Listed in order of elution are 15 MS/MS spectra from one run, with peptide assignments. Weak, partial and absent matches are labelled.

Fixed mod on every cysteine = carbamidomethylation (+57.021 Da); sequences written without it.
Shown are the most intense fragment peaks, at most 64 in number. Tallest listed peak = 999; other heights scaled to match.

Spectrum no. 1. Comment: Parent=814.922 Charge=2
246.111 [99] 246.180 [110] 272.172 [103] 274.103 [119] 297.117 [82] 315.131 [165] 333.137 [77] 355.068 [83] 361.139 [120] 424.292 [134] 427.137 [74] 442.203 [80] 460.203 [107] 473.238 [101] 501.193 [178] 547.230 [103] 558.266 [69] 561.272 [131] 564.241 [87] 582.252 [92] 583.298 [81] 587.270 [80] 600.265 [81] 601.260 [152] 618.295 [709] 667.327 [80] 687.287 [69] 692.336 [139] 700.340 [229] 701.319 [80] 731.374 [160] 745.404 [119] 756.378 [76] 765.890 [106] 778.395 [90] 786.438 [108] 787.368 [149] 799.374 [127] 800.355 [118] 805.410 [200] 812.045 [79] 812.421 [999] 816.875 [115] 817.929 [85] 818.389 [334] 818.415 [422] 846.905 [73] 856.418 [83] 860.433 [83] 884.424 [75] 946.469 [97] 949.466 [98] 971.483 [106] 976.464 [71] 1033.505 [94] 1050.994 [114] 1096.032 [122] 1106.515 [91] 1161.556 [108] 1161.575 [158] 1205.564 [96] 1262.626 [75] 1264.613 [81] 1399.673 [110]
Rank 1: VPVKTEDDSPTVDVK (0.90)
Bond coverage: 6 of 14
Peak assignments: 692.336 is b13^2+ | 424.292 is b4 | 745.404 is y7 | 246.180 is y2 | 971.483 is b9 | 1205.564 is y11 | 860.433 is y8 | 667.327 is y12^2+ | 756.378 is y14-H2O^2+ | 884.424 is b8

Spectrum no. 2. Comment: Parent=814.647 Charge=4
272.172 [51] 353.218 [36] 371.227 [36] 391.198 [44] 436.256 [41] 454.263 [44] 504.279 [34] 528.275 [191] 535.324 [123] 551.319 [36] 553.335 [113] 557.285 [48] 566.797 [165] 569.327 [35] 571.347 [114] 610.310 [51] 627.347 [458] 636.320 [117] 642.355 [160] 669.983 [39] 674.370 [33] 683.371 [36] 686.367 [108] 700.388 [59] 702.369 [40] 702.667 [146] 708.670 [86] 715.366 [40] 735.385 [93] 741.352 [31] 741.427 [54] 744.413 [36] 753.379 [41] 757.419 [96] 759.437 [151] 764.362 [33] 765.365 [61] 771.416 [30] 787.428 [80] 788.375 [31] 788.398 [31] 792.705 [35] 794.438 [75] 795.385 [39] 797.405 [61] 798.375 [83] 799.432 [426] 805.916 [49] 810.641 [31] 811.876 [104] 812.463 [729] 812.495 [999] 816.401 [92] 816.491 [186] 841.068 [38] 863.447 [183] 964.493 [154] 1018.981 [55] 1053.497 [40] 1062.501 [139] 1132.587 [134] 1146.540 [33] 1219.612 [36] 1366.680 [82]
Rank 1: KTDGSTTPAYAHGQHHSIFSPATGAVSDSSLK (0.90)
Bond coverage: 8 of 31; Source protein: Phosphoenolpyruvate carboxykinase (ATP) 1 (PCK1, Q9T074); Residues: 116-147; Organism: Arabidopsis thaliana
Peak assignments: 863.447 is y9 | 566.797 is y12^2+ | 964.493 is y10 | 1062.501 is b20^2+ | 1132.587 is y12 | 636.320 is y6 | 735.385 is y7 | 708.670 is b20^3+ | 798.375 is b23^3+ | 1366.680 is y14 | 1018.981 is b19^2+ | 610.310 is y13^2+ | 1053.497 is b20-H2O^2+ | 841.068 is b25^3+ | 1219.612 is y13 | 1146.540 is b22^2+ | 788.375 is b8

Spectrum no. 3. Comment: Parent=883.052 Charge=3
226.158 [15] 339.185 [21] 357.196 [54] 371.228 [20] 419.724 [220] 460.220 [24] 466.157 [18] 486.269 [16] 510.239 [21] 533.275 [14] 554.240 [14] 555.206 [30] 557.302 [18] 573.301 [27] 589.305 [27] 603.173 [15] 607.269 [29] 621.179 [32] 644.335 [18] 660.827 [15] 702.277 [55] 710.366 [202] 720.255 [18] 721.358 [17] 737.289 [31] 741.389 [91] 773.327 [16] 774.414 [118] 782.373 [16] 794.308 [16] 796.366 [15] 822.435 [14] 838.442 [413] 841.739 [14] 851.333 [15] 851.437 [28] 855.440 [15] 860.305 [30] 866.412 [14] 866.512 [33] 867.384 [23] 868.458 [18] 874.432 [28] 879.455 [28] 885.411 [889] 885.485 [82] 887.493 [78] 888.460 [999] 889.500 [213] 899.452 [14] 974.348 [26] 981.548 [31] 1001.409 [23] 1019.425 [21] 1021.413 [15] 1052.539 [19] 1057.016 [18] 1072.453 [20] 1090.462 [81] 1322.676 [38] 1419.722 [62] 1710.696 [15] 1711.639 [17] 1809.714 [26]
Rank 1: MYQGGEAGGPAAGGM(ox)DEDVPPSAGGAGPK (0.90)
Bond coverage: 11 of 28; Source protein: Heat shock 70 kDa protein 3 (HSP70-3, O65719); Residues: 616-644; Organism: Arabidopsis thaliana
Peak assignments: 838.442 is y10 | 419.724 is y10^2+ | 741.389 is y9 | 1090.462 is b12 | 737.289 is b7 | 1809.714 is b19 | 1001.409 is b11-H2O | 1019.425 is b11 | 1072.453 is b12-H2O | 1052.539 is y12 | 557.302 is y7 | 644.335 is y8 | 794.308 is b8 | 486.269 is y6 | 851.333 is b9

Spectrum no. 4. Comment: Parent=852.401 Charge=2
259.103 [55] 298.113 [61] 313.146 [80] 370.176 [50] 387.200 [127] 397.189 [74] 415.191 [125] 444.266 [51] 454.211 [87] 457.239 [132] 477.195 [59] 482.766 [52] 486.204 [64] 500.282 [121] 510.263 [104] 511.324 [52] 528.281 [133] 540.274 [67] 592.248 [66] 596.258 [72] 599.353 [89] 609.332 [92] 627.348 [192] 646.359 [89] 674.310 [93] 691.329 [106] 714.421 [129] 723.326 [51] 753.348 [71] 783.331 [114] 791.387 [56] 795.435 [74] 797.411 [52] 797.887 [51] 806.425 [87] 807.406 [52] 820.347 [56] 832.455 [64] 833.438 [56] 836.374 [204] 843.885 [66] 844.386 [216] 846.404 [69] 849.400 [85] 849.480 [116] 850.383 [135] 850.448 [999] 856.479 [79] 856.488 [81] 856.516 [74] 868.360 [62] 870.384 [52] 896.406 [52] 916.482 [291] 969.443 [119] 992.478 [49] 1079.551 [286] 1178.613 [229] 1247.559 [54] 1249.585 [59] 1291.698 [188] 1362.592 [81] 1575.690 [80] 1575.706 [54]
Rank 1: KNVDTSYLEAECFK (0.90)
Bond coverage: 6 of 13
Peak assignments: 457.239 is b4 | 783.331 is y6 | 454.211 is y3 | 1362.592 is y11 | 540.274 is b5-H2O | 843.885 is prec-NH3^2+ | 1247.559 is y10 | 1575.706 is y13 | 896.406 is y7

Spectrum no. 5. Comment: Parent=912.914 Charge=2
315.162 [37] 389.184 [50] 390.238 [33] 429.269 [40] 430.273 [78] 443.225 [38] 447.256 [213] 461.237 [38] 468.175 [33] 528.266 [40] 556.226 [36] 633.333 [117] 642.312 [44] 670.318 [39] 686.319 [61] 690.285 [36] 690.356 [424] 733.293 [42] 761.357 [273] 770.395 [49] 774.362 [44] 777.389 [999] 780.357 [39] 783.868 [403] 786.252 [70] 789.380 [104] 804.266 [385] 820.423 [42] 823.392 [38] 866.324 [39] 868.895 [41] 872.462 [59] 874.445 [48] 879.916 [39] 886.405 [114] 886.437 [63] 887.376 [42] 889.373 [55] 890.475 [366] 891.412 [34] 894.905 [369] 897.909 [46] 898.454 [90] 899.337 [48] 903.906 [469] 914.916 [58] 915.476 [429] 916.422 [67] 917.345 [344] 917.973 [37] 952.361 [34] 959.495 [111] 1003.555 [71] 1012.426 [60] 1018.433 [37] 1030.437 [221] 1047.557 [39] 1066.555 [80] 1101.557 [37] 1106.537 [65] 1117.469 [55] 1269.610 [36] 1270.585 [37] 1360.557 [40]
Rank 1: EEPEAYM(ox)SPAMDAVLR (0.90)
Bond coverage: 5 of 15
Peak assignments: 903.906 is prec-H2O^2+ | 783.868 is y14^2+ | 959.495 is y9 | 1106.537 is y10 | 872.462 is y8 | 866.324 is b7 | 556.226 is b5 | 1269.610 is y11

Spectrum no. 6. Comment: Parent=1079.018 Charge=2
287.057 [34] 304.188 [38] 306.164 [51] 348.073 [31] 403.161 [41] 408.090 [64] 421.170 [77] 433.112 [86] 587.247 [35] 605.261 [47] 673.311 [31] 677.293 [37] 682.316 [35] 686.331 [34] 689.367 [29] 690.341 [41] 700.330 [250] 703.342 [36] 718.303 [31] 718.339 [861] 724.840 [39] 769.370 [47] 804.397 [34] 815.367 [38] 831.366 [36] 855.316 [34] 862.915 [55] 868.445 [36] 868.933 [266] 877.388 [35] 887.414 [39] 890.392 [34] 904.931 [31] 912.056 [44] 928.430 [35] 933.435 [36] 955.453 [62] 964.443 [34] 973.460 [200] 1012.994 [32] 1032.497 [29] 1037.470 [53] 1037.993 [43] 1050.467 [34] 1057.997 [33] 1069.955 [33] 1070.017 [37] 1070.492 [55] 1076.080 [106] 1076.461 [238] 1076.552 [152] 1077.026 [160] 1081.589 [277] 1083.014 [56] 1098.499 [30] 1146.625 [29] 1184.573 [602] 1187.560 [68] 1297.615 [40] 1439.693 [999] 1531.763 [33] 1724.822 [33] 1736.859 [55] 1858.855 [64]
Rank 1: SGFEPSIPSAPPADLQEQMR (0.90)
Bond coverage: 5 of 19
Peak assignments: 1439.693 is y13 | 718.339 is b7 | 1184.573 is y10 | 868.933 is y16^2+ | 700.330 is b7-H2O | 973.460 is b10 | 421.170 is b4 | 955.453 is b10-H2O | 1070.492 is prec-NH3^2+ | 1736.859 is y16 | 605.261 is b6 | 403.161 is b4-H2O | 690.341 is a7 | 1070.017 is prec-H2O^2+ | 587.247 is b6-H2O | 804.397 is y6 | 673.311 is y5-H2O

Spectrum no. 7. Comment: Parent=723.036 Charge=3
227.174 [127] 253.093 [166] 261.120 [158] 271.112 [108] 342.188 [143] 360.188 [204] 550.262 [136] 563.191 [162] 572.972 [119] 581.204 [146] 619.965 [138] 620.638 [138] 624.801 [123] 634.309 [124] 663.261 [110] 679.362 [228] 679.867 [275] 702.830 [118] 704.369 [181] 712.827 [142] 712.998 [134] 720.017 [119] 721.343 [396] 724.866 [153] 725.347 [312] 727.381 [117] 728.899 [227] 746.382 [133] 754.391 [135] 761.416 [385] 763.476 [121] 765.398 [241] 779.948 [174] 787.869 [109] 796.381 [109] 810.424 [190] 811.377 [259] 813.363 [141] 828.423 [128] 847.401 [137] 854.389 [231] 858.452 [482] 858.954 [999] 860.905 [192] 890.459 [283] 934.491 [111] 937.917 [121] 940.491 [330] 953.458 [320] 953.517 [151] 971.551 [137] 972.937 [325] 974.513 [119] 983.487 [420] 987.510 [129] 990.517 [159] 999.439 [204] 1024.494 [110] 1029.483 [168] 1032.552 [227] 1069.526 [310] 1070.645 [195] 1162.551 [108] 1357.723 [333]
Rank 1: WTYPYVPDINFSGNRPLK (0.90)
Bond coverage: 6 of 17
Peak assignments: 858.954 is y15^2+ | 1357.723 is y12 | 940.491 is y16^2+ | 679.867 is y12^2+ isotope | 679.362 is y12^2+ | 728.899 is y13^2+ | 1032.552 is y9 | 810.424 is y14^2+ | 572.972 is y15^3+

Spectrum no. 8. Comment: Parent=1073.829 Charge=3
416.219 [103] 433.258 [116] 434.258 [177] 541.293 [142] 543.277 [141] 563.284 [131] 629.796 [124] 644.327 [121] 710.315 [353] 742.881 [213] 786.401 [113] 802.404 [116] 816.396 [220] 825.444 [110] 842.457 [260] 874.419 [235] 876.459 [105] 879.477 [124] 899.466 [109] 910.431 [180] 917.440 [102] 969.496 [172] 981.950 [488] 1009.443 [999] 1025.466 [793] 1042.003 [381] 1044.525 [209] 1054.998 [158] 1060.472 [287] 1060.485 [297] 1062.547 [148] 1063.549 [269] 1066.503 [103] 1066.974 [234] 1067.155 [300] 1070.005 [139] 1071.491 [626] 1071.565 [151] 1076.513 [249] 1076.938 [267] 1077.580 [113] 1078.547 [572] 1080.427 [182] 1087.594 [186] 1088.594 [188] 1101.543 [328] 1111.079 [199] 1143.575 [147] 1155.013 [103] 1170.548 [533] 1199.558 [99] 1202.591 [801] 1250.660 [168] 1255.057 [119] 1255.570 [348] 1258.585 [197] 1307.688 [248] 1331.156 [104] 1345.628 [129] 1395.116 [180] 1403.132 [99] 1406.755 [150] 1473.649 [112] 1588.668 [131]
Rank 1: YLRPQEAGWTPQGFDSESPYSIM(ox)FGPDK (0.90)
Bond coverage: 12 of 27
Peak assignments: 1009.443 is y18^2+ | 1202.591 is b10 | 1025.466 is b18^2+ | 1170.548 is y10 | 981.950 is b17^2+ | 710.315 is y6 | 1255.570 is b22^2+ | 1101.543 is b9 | 816.396 is b14^2+ | 910.431 is y8 | 563.284 is y5 | 1588.668 is y14 | 433.258 is b3 | 1473.649 is y13 | 416.219 is y4 | 917.440 is b16^2+

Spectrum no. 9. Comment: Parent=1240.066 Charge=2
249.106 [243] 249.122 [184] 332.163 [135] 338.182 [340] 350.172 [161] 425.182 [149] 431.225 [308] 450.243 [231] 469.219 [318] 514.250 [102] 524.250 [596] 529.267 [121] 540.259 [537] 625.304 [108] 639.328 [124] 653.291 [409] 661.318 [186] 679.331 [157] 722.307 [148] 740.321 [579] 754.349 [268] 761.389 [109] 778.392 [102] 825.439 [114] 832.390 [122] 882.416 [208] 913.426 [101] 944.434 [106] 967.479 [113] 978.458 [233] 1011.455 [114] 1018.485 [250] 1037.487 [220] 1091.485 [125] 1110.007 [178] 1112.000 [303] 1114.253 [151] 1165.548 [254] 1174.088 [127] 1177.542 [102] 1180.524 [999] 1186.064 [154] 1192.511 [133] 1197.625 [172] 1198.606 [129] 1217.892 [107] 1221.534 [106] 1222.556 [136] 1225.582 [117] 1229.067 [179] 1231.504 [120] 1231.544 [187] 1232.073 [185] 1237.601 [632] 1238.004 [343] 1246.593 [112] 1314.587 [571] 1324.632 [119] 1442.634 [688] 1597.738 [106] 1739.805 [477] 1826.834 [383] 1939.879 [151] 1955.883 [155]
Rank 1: NFYVESPTVQAMTEQDVAMYR (0.99)
Bond coverage: 13 of 20
Peak assignments: 1442.634 is y12 | 524.250 is b4 | 740.321 is b6 | 1314.587 is y11 | 540.259 is y4 | 1739.805 is y15 | 653.291 is b5 | 1826.834 is y16 | 338.182 is y2 | 469.219 is y3 | 754.349 is y6 | 1165.548 is b10 | 978.458 is y17^2+ | 1037.487 is b9 | 882.416 is y7 | 1231.544 is prec-NH3^2+ | 1955.883 is y17 | 1939.879 is b17 | 425.182 is b3 | 722.307 is b6-H2O | 639.328 is y5 | 1011.455 is y8 | 1597.738 is b14

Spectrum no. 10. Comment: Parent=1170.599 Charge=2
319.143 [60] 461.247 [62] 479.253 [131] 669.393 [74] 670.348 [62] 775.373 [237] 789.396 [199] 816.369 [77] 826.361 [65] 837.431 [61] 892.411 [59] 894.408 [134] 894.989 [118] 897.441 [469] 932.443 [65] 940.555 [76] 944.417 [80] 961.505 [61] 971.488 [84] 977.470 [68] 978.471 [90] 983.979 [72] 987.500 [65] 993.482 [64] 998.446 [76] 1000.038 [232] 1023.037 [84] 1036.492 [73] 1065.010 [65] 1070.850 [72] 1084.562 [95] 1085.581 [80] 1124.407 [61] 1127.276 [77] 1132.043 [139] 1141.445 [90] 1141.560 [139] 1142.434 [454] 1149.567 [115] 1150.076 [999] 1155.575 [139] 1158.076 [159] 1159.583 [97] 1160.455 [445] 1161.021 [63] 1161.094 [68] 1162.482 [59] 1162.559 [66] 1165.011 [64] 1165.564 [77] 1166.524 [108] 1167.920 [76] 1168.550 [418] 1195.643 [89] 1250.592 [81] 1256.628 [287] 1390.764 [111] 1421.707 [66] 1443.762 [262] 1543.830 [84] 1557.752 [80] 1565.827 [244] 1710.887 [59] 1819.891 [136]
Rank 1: EGAVSALM(ox)PVLPYVPVAPDAGDR (0.90)
Bond coverage: 6 of 22
Peak assignments: 897.441 is y9 | 1256.628 is y12 | 1443.762 is b14 | 1565.827 is y15 | 775.373 is b8 | 1141.560 is y11-H2O | 1159.583 is y11 | 1084.562 is b11 | 971.488 is b10 | 669.393 is int. PVLPYV | 1710.887 is b17

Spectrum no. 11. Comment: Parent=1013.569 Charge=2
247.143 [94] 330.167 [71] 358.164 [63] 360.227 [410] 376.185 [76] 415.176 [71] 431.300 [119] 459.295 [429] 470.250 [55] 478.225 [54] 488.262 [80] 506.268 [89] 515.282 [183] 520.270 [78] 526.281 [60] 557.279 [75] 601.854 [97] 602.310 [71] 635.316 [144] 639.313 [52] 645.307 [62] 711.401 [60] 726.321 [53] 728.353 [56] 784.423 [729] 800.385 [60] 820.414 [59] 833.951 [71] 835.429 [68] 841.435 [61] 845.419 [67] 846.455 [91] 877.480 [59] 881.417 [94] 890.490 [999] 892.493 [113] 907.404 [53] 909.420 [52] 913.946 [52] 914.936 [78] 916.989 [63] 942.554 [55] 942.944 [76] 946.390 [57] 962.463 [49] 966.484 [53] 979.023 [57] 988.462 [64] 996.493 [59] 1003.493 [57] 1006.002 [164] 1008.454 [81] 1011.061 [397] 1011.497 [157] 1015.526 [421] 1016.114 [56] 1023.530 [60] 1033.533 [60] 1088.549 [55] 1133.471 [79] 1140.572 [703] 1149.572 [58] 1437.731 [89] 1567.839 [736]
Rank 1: FVLVPGTQVQIDQLLAER (0.60)
Peak assignments: 1567.839 is y14 | 784.423 is y14^2+ | 459.295 is b4 | 360.227 is b3 | 431.300 is a4 | 247.143 is b2 | 833.951 is y15^2+

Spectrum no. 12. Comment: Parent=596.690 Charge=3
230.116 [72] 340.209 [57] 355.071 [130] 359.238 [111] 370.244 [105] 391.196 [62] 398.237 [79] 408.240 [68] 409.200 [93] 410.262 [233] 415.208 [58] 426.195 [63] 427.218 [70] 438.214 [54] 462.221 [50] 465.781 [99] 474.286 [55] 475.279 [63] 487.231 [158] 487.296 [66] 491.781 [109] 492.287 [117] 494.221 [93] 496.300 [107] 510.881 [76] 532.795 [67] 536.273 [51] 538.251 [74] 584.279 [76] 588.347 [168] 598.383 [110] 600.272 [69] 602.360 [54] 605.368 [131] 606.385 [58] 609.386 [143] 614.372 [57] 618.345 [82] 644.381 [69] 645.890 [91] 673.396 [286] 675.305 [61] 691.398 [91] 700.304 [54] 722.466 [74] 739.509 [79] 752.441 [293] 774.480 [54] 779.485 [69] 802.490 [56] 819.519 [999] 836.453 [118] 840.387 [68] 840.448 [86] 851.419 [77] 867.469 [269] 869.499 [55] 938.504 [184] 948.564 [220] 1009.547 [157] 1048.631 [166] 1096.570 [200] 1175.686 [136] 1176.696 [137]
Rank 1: MVIGVLGAVEPLLHALR (0.99)
Bond coverage: 8 of 16
Peak assignments: 819.519 is y7 | 410.262 is y7^2+ | 948.564 is y8 | 588.347 is y11^2+ | 609.386 is y5 | 1176.696 is y11 isotope | 1175.686 is y11 | 359.238 is y3 | 496.300 is y4 | 465.781 is y8-H2O^2+ | 722.466 is y6 | 779.485 is y15^2+ | 802.490 is y7-NH3

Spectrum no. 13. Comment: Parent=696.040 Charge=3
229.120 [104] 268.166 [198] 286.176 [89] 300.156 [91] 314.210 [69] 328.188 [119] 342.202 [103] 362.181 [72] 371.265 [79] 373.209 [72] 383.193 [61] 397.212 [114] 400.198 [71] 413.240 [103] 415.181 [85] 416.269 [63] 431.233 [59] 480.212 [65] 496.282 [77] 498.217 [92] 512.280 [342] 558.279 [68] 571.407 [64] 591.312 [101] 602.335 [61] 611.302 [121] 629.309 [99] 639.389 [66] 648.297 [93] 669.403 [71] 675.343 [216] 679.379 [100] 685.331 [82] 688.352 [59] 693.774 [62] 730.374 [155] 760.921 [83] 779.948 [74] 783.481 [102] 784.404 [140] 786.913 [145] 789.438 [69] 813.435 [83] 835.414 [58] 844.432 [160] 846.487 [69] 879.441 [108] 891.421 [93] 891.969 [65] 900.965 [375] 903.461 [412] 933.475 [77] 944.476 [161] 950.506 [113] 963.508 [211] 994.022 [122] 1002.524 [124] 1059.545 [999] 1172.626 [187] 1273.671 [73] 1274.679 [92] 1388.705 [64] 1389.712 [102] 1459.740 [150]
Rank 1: VSVIDLADTIGVDLYHVEK (0.99)
Bond coverage: 14 of 18
Peak assignments: 1059.545 is y9 | 903.461 is y7 | 900.965 is y16^2+ | 512.280 is y4 | 675.343 is y5 | 268.166 is b3-H2O | 1172.626 is y10 | 844.432 is y15^2+ | 730.374 is y13^2+ | 1459.740 is y13 | 786.913 is y14^2+ | 1002.524 is y8 | 994.022 is y18^2+ | 328.188 is int. VID | 950.506 is y17^2+ | 229.120 is int. ID | 413.240 is int. IDLA | 342.202 is int. IDL | 1389.712 is y12 isotope | 1274.679 is y11 isotope | 300.156 is int. DLA | 286.176 is b3 | 415.181 is int. DLAD | 813.435 is b8 | 496.282 is b5-H2O | 1273.671 is y11 | 400.198 is int. YHV | 891.969 is y16-H2O^2+ | 1388.705 is y12 | 835.414 is y15-H2O^2+

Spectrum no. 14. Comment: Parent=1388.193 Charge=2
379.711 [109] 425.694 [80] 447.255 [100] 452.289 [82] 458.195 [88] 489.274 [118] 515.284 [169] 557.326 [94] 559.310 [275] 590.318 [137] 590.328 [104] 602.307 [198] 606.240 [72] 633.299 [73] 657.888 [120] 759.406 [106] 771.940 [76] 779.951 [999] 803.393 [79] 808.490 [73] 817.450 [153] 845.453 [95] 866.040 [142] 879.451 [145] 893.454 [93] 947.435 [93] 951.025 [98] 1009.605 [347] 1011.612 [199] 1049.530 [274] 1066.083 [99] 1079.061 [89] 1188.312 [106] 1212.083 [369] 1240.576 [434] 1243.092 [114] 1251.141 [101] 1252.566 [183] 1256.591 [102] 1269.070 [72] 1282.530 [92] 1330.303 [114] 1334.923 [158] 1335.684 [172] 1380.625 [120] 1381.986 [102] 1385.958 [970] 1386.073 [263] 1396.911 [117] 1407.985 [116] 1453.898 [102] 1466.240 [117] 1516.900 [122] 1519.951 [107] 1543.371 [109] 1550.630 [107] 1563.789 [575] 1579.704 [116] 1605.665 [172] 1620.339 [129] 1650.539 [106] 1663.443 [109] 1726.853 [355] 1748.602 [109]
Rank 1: FLLDTVQTMYPSLQEYSSIVTDPK (0.90)
Bond coverage: 6 of 23
Peak assignments: 1563.789 is y14 | 1726.853 is y15 | 559.310 is y5 | 1049.530 is b9 | 817.450 is b7 | 590.318 is b5 | 489.274 is b4

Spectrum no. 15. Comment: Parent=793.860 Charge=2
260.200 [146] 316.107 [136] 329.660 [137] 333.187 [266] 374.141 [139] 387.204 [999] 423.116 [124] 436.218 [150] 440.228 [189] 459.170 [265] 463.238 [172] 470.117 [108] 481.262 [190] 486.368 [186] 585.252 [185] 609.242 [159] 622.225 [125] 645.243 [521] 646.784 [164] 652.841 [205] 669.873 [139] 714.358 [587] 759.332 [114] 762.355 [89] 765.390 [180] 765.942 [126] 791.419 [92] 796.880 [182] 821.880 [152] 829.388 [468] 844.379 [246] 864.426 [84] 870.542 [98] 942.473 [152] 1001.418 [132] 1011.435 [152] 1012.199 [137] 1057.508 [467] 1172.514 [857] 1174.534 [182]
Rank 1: (pyro)-QFGVDDLDSFFSAR (0.90)
Bond coverage: 6 of 13
Peak assignments: 1172.514 is y10 | 714.358 is y6 | 645.243 is b6 | 829.388 is y7 | 1057.508 is y9 | 333.187 is y3 | 459.170 is int. DDLD | 463.238 is y4-NH3 | 942.473 is y8

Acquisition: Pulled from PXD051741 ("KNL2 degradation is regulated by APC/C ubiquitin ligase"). The sample was prepared from Arabidopsis thaliana. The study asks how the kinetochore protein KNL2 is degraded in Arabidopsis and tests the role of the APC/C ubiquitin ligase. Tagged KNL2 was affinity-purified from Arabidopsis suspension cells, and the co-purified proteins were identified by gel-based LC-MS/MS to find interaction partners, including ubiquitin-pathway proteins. Conditions of this sample: extract: IgG bead affinity purification, in-gel tryptic digest. Enzyme used for proteolysis: trypsin. Acquisition was done on maXis.